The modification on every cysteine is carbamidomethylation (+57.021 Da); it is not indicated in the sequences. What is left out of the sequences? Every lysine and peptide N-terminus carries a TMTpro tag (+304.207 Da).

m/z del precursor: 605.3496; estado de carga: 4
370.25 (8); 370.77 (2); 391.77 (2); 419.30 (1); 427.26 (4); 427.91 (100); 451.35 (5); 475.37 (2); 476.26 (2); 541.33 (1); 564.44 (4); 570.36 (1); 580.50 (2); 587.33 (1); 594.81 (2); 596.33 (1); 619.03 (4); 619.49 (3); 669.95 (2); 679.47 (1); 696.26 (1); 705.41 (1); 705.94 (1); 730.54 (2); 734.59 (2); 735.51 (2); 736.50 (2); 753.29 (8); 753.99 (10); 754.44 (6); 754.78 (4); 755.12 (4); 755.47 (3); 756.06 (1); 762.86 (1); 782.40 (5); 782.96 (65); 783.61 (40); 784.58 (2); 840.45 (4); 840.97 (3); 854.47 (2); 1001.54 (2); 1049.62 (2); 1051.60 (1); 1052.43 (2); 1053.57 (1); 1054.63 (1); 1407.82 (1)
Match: RYDDPEVQKDIK [99%]
Modifications: only the fixed ones | Intensity explained: 58% | Protein match: Stress-70 protein, mitochondrial (HSPA9, P38646) | Protein positions: 127-138 | Organism: Homo sapiens | Observed mass: 2417.369 Da | Residues the ladder does not order: R1-D3, P5-E6, V7-D10
Explained peaks: b(3)^2+ (370.25), b(4)^2+ (427.91), y(1) (451.35), y(2) (564.44), y(6)^2+ (669.95), y(8)^2+ (782.96), y(9)^2+ (840.45)

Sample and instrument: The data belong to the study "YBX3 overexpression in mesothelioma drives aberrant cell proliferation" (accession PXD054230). The sample material stems from Homo sapiens. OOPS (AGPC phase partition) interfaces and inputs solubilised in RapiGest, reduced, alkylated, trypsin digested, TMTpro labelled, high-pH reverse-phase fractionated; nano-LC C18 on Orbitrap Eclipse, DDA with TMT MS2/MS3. The sample: material: cultured cells; mixed conditions: mesothelioma patient-derived cell lines 7T, 8T, 13T and healthy primary control cells. The proteins were cleaved with trypsin. Fragment ions were generated by CID. Low-resolution MS/MS; allow 0.5 m/z on fragment masses.